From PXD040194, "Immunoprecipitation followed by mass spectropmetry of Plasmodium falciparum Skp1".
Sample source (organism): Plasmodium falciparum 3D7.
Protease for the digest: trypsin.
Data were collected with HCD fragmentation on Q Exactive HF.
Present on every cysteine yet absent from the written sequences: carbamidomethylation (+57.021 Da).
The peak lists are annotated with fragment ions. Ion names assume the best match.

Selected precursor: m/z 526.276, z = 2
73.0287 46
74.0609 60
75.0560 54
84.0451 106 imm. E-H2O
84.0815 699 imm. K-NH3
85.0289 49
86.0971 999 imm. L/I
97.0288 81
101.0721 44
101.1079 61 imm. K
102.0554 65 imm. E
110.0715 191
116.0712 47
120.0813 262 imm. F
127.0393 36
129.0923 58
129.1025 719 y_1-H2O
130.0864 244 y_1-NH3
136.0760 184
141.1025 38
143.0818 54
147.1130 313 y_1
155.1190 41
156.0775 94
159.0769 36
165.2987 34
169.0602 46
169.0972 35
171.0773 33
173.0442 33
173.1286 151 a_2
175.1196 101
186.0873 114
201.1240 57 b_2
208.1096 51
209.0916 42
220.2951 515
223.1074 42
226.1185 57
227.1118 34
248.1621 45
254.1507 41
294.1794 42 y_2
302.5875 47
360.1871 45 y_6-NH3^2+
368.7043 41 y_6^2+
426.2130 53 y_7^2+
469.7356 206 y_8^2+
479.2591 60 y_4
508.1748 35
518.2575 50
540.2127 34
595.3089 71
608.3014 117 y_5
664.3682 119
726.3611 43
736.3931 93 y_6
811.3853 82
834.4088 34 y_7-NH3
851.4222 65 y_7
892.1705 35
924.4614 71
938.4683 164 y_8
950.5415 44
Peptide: ISDKENAFK, 99%
Formula: C46H74N12O16
Intensity explained: 61%
Bonds covered: 7 of 8
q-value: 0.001
Protein: 26S proteasome regulatory subunit RPN7, putative (PF3D7_1129200, Q8II71)
Position in protein: 118-126
Taxon: Plasmodium falciparum
Observed mass: 1050.537 Da